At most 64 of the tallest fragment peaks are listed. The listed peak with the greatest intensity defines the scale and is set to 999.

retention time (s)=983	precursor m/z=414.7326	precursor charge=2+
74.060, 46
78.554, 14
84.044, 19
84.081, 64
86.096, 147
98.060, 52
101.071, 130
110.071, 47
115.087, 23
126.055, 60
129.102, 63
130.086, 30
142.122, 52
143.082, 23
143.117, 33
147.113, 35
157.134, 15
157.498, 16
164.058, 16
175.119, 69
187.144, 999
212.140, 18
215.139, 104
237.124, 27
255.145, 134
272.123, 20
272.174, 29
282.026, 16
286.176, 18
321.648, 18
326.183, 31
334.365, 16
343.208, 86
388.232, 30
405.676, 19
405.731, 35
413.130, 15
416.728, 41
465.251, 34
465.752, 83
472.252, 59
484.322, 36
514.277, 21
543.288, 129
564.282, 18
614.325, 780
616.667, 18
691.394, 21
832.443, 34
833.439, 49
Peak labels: 175.119 is y1 | 272.174 is y2 | 343.208 is y3 | 472.252 is y4 | 543.288 is y5 | 614.325 is y6 | 215.139 is b2 | 286.176 is b3 | 255.145 is y2-NH3 | 326.183 is y3-NH3 | 74.060 is a1 | 187.144 is a2 | 405.731 is p-H2O 2+ | 115.087 is int(AA-CO) | 143.082 is int(AA) | 272.123 is int(AAE) | 84.044 is E-H2O immonium | 86.096 is L/I immonium
Best hit: TIAAEAPR
Assignment confidence: secure
Alternative assignments: none close
Calculated mass: 827.4501 Da; Backbone bonds with an ion: 6 of 7; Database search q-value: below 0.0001; Observed mass: 827.451 Da

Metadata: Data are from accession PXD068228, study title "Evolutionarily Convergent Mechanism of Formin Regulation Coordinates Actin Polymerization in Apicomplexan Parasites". Sampled organism(s): Toxoplasma gondii ME49. The proteins were cleaved with trypsin. The mass spectrometer used for acquisition was Orbitrap Eclipse.